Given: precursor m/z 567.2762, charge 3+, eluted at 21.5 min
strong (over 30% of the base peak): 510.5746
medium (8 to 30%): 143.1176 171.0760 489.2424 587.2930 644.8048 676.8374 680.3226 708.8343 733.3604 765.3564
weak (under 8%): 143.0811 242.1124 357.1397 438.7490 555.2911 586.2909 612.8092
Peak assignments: 143.0811 -> int(P[+15.9949]G-CO) | 143.1176 -> a2 | 171.0760 -> int(P[+15.9949]G) | 242.1124 -> int(P[+15.9949]GA) | 357.1397 -> int(P[+15.9949]GAD) | 510.5746 -> y16³⁺ | 555.2911 -> y12-CH4SO²⁺ | 586.2909 -> y6 | 587.2930 -> y12²⁺ | 612.8092 -> y13-CH4SO²⁺ | 644.8048 -> y13²⁺ | 676.8374 -> y15-CH4SO²⁺ | 680.3226 -> y14²⁺ | 708.8343 -> y15²⁺ | 733.3604 -> y16-CH4SO²⁺ | 765.3564 -> y16²⁺
Likeliest peptide: GLP[+15.9949]GADGRAGVM[+15.9949]GPP[+15.9949]GSR
How sure: less likely
Other contenders: n/a

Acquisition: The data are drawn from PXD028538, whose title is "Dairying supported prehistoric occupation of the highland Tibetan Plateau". Sample species: Homo sapiens. Conditions of this sample: extract: SP3 protein extraction, tryptic peptides. Proteolytic enzyme: trypsin. MS instrument: Q Exactive.